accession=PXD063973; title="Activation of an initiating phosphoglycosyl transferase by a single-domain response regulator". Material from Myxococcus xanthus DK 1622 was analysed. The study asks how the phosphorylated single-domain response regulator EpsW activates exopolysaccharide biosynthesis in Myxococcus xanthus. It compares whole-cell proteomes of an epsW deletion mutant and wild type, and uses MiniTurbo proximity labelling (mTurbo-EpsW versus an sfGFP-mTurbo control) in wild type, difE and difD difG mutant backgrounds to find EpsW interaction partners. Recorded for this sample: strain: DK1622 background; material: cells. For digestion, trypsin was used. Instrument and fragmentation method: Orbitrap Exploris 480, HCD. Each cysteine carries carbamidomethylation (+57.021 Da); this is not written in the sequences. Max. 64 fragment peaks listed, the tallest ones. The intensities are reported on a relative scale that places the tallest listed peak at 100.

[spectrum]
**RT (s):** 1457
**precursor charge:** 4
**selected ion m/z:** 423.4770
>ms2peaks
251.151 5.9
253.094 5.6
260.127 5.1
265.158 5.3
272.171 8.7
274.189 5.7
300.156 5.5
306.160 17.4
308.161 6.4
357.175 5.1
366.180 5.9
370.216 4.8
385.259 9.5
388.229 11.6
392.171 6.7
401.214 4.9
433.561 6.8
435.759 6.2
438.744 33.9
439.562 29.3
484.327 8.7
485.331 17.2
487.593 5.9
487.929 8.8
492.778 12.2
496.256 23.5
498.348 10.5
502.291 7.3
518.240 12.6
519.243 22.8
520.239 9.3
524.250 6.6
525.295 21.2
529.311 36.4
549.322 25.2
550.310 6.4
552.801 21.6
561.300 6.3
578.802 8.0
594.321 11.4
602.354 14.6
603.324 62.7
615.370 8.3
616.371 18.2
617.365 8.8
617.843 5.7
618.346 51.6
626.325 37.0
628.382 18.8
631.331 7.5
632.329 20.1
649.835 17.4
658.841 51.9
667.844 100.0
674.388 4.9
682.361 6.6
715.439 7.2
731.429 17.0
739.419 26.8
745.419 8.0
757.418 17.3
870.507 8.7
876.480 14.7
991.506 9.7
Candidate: SVGLETLDHLTHNVR, 99%
Formula: C72H119N23O24; Precursor error: -0.6 ppm; Backbone bonds with an ion: 9 of 14; Cleavage: one end was not made by the enzyme; Residues whose order the peaks leave open: S1-L4, L10-T11, V14-R15
Identified fragments: 274.189 = y2; 388.229 = y3; 525.295 = y4; 739.419 = y6; 370.216 = y6++; 876.480 = y7; 438.744 = y7++; 991.506 = y8; 496.256 = y8++; 552.801 = y9++; 603.324 = y10++; 667.844 = y11++; 594.321 = y10-H2O++; 658.841 = y11-H2O++; 251.151 = internal-HL; 253.094 = internal-DH; 300.156 = internal-GLE; 366.180 = internal-LDH